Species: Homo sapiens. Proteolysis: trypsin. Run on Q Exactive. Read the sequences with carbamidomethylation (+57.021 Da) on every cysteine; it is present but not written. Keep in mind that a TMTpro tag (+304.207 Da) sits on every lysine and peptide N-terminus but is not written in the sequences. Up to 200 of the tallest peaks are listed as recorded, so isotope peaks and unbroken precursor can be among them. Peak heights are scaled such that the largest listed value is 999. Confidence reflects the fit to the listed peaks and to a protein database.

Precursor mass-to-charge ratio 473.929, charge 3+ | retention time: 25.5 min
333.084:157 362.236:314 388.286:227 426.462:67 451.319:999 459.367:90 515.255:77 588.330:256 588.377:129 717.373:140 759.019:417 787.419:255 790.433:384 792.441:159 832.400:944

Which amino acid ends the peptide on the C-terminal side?
K, lysine.

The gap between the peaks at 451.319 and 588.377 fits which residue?
The gap is 137.058, which matches histidine (H), residue mass 137.059.

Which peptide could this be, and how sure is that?
GPEEDHK
Estimated probability: 99%

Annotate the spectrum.
451.32 y1, 832.40 b5, 362.24 b1, 588.33 b3, 717.37 b4, 588.38 y2

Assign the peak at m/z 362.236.
Ion: b1. m/z: 362.236. Corresponds to the first residue (G), charge 1+.